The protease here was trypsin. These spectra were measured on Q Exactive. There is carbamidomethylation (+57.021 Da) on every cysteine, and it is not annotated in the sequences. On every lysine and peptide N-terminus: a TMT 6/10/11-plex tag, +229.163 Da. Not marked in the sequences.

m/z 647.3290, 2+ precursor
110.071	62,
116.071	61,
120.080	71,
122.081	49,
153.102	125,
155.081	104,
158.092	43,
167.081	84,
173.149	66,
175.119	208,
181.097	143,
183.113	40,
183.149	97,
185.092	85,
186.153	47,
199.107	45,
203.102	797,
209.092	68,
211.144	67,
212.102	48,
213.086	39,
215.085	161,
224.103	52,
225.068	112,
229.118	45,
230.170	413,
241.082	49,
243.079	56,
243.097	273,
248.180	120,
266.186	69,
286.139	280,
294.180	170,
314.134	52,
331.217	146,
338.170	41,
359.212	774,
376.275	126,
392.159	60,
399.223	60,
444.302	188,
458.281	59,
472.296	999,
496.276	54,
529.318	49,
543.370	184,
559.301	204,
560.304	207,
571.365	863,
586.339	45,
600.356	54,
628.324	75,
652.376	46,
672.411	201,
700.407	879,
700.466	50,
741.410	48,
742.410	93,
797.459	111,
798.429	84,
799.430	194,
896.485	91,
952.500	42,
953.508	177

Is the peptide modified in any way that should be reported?
Yes; phosphorylation on T7.

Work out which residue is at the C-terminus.
It is serine (S).

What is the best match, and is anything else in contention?
ELVEPLT[Phospho]PS - 99%

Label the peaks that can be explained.
472.296 [b2] | 700.407 [b4] | 571.365 [b3] | 203.102 [y2] | 359.212 [b1] | 230.170 [cleaved tag] | 286.139 [y3-H3PO4] | 672.411 [a4] | 444.302 [a2] | 543.370 [a3] | 331.217 [a1] | 797.459 [b5] | 183.149 [int. PL-CO] | 185.092 [y2-H2O] | 211.144 [int. PL] | 392.159 [int. PLT[Phospho]] | 399.223 [y4-H3PO4] | 496.276 [y5-H3PO4] | 229.118 [int. VE]